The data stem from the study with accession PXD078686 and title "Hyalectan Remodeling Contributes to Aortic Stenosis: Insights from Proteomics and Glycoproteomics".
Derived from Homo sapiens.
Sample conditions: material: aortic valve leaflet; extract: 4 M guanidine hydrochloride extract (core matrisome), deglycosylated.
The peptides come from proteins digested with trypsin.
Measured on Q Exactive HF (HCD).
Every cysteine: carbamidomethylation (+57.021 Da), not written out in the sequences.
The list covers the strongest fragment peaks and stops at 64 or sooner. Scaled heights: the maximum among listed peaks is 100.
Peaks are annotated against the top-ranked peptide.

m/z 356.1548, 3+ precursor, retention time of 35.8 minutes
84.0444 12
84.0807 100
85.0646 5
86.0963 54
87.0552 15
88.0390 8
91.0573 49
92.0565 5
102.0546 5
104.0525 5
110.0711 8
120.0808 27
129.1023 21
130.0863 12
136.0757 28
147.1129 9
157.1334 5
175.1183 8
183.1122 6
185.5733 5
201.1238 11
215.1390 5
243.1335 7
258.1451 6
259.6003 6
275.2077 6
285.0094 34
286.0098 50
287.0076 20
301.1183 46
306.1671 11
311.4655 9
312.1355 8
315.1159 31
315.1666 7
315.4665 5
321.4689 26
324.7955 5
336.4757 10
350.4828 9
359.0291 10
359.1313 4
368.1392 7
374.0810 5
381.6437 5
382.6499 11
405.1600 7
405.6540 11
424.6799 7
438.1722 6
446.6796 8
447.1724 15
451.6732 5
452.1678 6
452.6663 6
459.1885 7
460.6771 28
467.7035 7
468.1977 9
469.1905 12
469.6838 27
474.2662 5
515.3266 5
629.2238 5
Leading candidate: no confident match
Precursor neutral mass: 1065.443 Da